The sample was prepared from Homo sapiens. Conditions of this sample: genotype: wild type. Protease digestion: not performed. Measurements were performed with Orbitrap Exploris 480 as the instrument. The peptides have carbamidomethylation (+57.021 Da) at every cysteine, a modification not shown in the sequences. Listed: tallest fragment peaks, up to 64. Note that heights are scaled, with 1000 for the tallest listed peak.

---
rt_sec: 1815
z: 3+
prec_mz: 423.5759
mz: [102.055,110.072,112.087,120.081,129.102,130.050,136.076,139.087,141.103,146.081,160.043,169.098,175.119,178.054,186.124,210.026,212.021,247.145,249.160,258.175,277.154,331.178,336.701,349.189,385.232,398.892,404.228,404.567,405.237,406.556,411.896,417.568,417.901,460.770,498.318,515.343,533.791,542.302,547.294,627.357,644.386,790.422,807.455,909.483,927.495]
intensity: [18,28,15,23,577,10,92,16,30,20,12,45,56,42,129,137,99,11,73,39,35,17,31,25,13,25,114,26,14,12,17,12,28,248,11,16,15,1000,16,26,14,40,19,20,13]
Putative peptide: GKYLYEIARR (confidence 0.99)
Elemental formula: C58H93N17O15 | Theoretical neutral mass: 1267.7037 Da | Precursor error: +1.7 ppm | Cleavages seen: 7 of 9 | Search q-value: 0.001 | Source protein: Albumin (ALB, P02769) | Protein positions: 159-168 | Species: Bos taurus | Neutral mass: 1267.706 Da | Residues whose order the peaks leave open: I7-R9
Labelled peaks: immonium E at 102.06; immonium R-17 at 112.09; immonium Y at 136.08; b2-17 at 169.10; y1 at 175.12; b2 at 186.12; int. YL-28 at 249.16; y4^2 at 258.18; int. YL at 277.15; b3-18 at 331.18; b3 at 349.19; y3-17 at 385.23; y6^2 at 404.23; y9^3 at 404.57; parent-18^3 at 417.57; parent-17^3 at 417.90; y7^2 at 460.77; y4-17 at 498.32; y4 at 515.34; y8-17^2 at 533.79; y8^2 at 542.30; y5-17 at 627.36; y5 at 644.39; y6-17 at 790.42; y6 at 807.46